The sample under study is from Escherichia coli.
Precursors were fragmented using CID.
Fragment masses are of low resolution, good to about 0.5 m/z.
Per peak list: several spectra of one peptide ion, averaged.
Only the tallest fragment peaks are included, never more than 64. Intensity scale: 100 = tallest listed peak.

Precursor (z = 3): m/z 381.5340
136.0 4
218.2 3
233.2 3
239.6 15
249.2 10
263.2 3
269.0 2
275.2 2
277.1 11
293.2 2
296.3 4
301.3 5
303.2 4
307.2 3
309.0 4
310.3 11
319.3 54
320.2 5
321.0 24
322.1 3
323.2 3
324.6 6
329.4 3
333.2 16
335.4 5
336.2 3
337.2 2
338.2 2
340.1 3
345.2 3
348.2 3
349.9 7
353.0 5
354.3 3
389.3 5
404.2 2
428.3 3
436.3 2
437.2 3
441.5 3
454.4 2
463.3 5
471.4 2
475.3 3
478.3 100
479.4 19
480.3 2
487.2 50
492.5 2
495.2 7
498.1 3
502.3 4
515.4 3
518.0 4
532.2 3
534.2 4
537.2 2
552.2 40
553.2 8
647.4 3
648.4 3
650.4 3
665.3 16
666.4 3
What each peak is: 218.2 y2; 478.3 y4; 239.6 y4 2+; 495.2 b4; 552.2 b5; 277.1 b5 2+; 665.3 b6; 333.2 b6 2+; 479.4 y4 13C; 553.2 b5 13C; 666.4 b6 13C
Candidate: DHIEGILM(ox)AK
Confidence: 0.98
Alternatives: none
Chemical formula: C49H83N13O16S
Calculated monoisotopic mass: 1141.5801 Da
Share of listed intensity explained: 44%
Backbone bonds with an ion: 4 of 9
Protein match: Magnesium and cobalt efflux protein CorC (corC, P0AE78)
Taxon: Escherichia coli
Residues whose order the peaks leave open: D1-E4, L7-M8, A9-K10